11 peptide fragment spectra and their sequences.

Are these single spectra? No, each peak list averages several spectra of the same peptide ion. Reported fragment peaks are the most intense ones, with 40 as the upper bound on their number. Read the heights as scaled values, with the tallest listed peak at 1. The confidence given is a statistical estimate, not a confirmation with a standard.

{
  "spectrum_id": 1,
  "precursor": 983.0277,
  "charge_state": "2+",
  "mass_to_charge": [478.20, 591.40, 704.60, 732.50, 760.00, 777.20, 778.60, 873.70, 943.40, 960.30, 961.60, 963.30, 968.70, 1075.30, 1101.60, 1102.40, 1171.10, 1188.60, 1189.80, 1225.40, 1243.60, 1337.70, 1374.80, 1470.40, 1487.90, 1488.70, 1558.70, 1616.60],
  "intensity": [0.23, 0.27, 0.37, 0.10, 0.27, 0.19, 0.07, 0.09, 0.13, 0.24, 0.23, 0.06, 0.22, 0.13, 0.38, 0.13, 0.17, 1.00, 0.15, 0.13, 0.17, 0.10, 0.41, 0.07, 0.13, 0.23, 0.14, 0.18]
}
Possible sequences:
1. NAYELWSNPSVLLAFLK	99%
Theoretical neutral mass: 1964.0407 Da
Matched intensity: 69%
Fragment matches: 704.60 [y6+] | 1101.60 [y10+] | 1188.60 [y11+] | 1374.80 [y12+] | 1487.90 [y13+] | 777.20 [b6+] | 1075.30 [b9+] | 1558.70 [b14+] | 873.70 [y8-NH3+] | 960.30 [b8-H2O+] | 961.60 [b8-NH3+] | 1243.60 [b11-H2O+] | 478.20 [b4+ or y4+] | 591.40 [y5+ or b5+] | 1102.40 [y10+ iso1]

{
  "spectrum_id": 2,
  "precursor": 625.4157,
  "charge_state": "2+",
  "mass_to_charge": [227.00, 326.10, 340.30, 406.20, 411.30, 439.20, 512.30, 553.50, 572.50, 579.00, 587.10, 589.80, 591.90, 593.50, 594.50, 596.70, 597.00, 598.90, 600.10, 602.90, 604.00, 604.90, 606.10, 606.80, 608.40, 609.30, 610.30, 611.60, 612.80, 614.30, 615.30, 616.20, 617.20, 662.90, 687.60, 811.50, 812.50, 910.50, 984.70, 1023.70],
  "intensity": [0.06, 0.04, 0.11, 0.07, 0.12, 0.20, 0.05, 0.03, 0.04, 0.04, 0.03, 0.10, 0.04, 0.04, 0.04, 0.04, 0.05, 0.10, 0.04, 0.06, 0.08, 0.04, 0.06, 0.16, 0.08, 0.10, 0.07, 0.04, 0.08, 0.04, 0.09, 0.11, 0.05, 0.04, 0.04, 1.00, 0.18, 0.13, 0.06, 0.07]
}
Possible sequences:
1. LLLVPVQNLIK	90%
Theoretical neutral mass: 1248.8169 Da
Matched intensity: 58%
Fragment matches: 615.30 [y5+] | 811.50 [y7+] | 406.20 [y7++] | 910.50 [y8+] | 1023.70 [y9+] | 512.30 [y9++] | 227.00 [b2+] | 340.30 [b3+] | 439.20 [b4+] | 411.30 [a4+] | 616.20 [precursor-H2O++] | 812.50 [y7+ iso1]

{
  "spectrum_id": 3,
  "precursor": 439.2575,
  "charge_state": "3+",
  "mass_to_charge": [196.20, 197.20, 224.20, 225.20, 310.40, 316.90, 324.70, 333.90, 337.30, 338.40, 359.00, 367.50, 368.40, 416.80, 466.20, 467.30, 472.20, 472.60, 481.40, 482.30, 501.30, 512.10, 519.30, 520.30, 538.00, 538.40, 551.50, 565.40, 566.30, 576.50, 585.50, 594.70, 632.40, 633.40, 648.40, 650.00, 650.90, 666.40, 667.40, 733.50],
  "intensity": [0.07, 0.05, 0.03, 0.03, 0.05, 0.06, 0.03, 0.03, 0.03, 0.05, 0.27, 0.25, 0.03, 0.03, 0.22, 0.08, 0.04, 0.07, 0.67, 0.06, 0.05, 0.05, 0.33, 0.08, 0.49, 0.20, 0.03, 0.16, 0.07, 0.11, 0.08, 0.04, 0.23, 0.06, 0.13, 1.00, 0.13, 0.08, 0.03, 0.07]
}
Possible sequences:
1. QIIEVTLSREK	99%
Theoretical neutral mass: 1314.7507 Da
Matched intensity: 61%
Fragment matches: 519.30 [y4+] | 632.40 [y5+] | 316.90 [y5++] | 733.50 [y6+] | 367.50 [y6++] | 416.80 [y7++] | 481.40 [y8++] | 538.00 [y9++] | 501.30 [y4-H2O+] | 224.20 [b2-H2O+] | 225.20 [b2-NH3+] | 337.30 [b3-H2O+] | 466.20 [b4-H2O+] | 565.40 [b5-H2O+] | 666.40 [b6-H2O+] | 576.50 [b10-H2O++] | 359.00 [y9+++ or y6-NH3++] | 585.50 [b10++ or y10-H2O++] | 520.30 [y4+ iso1] | 566.30 [b5-H2O+ iso1] | 633.40 [y5+ iso1]

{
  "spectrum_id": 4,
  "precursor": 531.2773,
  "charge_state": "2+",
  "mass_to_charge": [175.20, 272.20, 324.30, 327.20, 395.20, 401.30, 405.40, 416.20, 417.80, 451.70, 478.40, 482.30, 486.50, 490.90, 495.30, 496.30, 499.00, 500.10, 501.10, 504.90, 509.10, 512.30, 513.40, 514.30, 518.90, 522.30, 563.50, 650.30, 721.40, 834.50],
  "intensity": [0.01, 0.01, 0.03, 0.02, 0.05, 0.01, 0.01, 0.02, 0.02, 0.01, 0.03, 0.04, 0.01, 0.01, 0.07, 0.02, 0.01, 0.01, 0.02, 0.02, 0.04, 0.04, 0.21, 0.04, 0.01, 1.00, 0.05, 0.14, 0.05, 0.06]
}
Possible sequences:
1. QVLASSAEEK	99%
Theoretical neutral mass: 1060.5401 Da
Matched intensity: 69%
Fragment matches: 563.50 [y5+] | 650.30 [y6+] | 721.40 [y7+] | 834.50 [y8+] | 417.80 [y8++] | 324.30 [b3-NH3+] | 395.20 [b4-NH3+] | 482.30 [b5-NH3+] | 522.30 [precursor-H2O++]

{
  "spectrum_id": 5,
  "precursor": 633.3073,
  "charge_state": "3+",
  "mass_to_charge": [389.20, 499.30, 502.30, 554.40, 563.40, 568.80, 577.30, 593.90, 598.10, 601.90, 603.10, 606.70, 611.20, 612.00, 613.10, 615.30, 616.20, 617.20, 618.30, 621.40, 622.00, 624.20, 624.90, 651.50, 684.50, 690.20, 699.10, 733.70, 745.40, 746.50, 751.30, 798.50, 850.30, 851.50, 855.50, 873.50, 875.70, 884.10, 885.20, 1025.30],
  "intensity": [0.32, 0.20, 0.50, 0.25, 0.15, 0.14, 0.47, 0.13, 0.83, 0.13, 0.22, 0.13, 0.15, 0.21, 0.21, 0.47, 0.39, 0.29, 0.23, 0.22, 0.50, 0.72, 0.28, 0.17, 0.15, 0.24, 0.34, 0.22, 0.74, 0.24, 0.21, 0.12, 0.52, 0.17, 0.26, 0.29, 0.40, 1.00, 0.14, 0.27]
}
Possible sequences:
1. MGDEVHENIQNELLTR	99%
Theoretical neutral mass: 1896.9000 Da
Matched intensity: 41%
Fragment matches: 389.20 [y3+] | 502.30 [y4+] | 745.40 [y6+] | 873.50 [y7+] | 615.30 [y10++] | 733.70 [y12++] | 855.50 [y14++] | 884.10 [y15++] | 1025.30 [b9+] | 577.30 [b10++] | 699.10 [b12++] | 746.50 [y6+ iso1]

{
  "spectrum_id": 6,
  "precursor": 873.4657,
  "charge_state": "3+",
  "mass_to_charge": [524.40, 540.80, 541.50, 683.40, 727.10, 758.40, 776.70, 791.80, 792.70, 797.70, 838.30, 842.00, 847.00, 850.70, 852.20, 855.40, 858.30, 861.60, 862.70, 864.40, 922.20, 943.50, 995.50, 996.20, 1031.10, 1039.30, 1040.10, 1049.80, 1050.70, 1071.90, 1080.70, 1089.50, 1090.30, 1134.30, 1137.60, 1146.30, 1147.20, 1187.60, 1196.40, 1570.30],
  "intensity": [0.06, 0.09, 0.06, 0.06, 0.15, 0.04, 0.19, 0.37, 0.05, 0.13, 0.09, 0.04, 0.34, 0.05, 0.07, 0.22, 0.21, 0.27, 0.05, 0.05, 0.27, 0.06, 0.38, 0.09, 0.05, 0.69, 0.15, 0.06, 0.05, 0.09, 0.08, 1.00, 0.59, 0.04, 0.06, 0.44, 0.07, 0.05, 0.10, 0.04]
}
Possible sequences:
1. LDVLTSFQYVSTLAHPQTESLLR	90%
Theoretical neutral mass: 2617.3752 Da
Matched intensity: 56%
Fragment matches: 943.50 [y8+] | 540.80 [y9++] | 683.40 [y12++] | 727.10 [y13++] | 776.70 [y14++] | 858.30 [y15++] | 922.20 [y16++] | 995.50 [y17++] | 1039.30 [y18++] | 1089.50 [y19++] | 1146.30 [y20++] | 797.70 [y21+++] | 838.30 [b15++] | 524.40 [b5-H2O+] | 758.40 [b7-H2O+]

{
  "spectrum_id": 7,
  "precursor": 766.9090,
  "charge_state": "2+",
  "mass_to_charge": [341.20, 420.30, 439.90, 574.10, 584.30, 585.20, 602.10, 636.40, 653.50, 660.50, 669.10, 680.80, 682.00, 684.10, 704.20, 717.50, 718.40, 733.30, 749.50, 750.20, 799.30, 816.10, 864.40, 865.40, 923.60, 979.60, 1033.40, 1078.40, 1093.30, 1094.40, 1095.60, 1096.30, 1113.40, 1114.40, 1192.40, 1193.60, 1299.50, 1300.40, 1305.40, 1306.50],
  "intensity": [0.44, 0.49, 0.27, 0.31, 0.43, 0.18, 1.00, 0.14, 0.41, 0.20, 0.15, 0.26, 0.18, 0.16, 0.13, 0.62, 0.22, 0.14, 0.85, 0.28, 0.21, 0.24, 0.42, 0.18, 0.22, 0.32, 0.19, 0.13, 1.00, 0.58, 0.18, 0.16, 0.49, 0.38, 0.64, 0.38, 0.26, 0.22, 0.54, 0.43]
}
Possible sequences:
1. NILVNDFPTVWSK	99%
Theoretical neutral mass: 1531.8035 Da
Matched intensity: 64%
Fragment matches: 420.30 [y3+] | 717.50 [y6+] | 864.40 [y7+] | 979.60 [y8+] | 1093.30 [y9+] | 1192.40 [y10+] | 1305.40 [y11+] | 653.50 [y11++] | 341.20 [b3+] | 439.90 [b4+] | 669.10 [b6+] | 816.10 [b7+] | 1113.40 [b10+] | 1299.50 [b11+] | 799.30 [b7-NH3+] | 1096.30 [b10-NH3+] | 718.40 [y6+ iso1] | 865.40 [y7+ iso1] | 1094.40 [y9+ iso1] | 1114.40 [b10+ iso1] | 1193.60 [y10+ iso1] | 1300.40 [b11+ iso1] | 1306.50 [y11+ iso1]

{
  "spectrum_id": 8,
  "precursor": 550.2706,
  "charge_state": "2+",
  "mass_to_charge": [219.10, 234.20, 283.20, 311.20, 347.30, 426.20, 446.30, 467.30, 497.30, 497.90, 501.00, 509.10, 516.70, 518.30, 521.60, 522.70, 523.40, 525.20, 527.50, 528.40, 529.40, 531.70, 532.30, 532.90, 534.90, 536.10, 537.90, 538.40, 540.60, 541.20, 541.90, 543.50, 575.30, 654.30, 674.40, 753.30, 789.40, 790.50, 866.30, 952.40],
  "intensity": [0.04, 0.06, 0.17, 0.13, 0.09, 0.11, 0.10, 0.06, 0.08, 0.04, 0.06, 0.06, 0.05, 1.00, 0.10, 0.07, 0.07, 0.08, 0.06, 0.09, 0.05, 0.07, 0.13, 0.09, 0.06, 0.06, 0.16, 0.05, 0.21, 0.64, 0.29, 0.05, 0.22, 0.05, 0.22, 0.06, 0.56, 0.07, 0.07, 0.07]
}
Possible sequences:
1. M(ox)YDVEVLSK	99%
Theoretical neutral mass: 1098.5267 Da
Matched intensity: 49%
Fragment matches: 234.20 [y2+] | 347.30 [y3+] | 446.30 [y4+] | 575.30 [y5+] | 674.40 [y6+] | 789.40 [y7+] | 952.40 [y8+] | 311.20 [b2+] | 426.20 [b3+] | 525.20 [b4+] | 654.30 [b5+] | 753.30 [b6+] | 866.30 [b7+] | 283.20 [a2+] | 497.30 [a4+] | 541.20 [precursor-H2O++] | 790.50 [y7+ iso1]

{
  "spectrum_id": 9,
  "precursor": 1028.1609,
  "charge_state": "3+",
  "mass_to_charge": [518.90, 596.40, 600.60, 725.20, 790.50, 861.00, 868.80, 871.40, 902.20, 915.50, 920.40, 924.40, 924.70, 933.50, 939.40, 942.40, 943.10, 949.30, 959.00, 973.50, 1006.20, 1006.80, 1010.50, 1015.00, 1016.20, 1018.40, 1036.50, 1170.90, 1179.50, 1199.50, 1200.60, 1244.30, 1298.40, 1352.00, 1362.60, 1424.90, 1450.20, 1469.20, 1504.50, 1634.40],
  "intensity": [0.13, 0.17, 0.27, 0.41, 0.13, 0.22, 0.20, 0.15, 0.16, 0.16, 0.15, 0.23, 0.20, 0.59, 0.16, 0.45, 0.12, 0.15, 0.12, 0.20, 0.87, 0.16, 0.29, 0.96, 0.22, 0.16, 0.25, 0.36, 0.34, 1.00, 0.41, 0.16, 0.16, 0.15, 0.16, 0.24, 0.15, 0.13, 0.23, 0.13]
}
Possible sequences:
1. SSLTVQYVENHFVESYYPTIENTFSK	90%
Theoretical neutral mass: 3081.4607 Da
Matched intensity: 61%
Fragment matches: 596.40 [y5+] | 725.20 [y6+] | 939.40 [y8+] | 1036.50 [y9+] | 518.90 [y9++] | 1199.50 [y10+] | 1362.60 [y11+] | 1298.40 [y21++] | 1504.50 [b13+] | 861.00 [b15++] | 942.40 [b16++] | 1179.50 [b20++] | 1244.30 [b21++] | 1352.00 [b23++] | 1424.90 [b24++] | 1018.40 [y9-H2O+] | 933.50 [b16-H2O++] | 1015.00 [b17-H2O++] | 1170.90 [b20-H2O++ or b20-NH3++] | 1200.60 [y10+ iso1]

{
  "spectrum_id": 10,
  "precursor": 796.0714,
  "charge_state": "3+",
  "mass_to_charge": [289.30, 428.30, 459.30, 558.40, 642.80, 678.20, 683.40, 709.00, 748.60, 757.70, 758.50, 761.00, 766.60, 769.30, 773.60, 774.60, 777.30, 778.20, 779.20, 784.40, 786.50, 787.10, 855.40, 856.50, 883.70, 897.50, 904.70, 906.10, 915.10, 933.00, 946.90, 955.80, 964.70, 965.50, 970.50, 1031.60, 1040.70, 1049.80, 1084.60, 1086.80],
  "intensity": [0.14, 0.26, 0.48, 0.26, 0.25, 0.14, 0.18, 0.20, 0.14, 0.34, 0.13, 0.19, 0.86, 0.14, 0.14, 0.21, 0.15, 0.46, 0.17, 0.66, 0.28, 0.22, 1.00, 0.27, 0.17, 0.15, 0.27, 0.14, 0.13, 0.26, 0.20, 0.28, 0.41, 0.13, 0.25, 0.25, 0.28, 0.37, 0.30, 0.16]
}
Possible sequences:
1. LTTFESHSQGTLNDPSLVGIGGR	90%
Theoretical neutral mass: 2385.1925 Da
Matched intensity: 56%
Fragment matches: 289.30 [y3+] | 459.30 [y5+] | 558.40 [y6+] | 758.50 [y8+] | 855.40 [y9+] | 428.30 [y9++] | 970.50 [y10+] | 1084.60 [y11+] | 1086.80 [y21++] | 1031.60 [b9+] | 709.00 [b13++] | 766.60 [b14++] | 915.10 [b17++] | 964.70 [b18++] | 1049.80 [b20++] | 642.80 [b12-H2O++] | 906.10 [b17-H2O++] | 1040.70 [b20-H2O++] | 856.50 [y9+ iso1]

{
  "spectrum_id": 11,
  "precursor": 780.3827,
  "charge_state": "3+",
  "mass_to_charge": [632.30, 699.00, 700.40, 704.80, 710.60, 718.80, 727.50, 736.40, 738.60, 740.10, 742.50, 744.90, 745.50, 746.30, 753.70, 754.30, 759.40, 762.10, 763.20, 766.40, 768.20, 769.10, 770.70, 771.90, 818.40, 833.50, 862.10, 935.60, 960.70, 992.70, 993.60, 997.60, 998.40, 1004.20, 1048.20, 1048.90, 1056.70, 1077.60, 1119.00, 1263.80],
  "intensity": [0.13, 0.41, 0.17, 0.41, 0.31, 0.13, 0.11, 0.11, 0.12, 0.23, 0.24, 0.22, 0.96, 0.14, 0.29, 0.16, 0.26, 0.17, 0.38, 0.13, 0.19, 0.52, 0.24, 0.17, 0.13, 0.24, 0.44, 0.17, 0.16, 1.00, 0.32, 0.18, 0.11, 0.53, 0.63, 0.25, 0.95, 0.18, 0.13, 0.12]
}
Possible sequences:
1. NLQNM(ox)SSERPGFEPITEFVK	90%
Theoretical neutral mass: 2338.1263 Da
Matched intensity: 40%
Fragment matches: 736.40 [y6+] | 833.50 [y7+] | 1263.80 [y11+] | 632.30 [y11++] | 710.60 [y12++] | 818.40 [y14++] | 862.10 [y15++] | 935.60 [y16++] | 992.70 [y17++] | 1056.70 [y18++] | 704.80 [y18+++] | 742.50 [y19+++] | 753.70 [b13++] | 744.90 [b13-H2O++]

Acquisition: The specimen is from Schizosaccharomyces pombe. The experiment used CID for fragmentation. Fragment masses are of low resolution, good to about 0.5 m/z.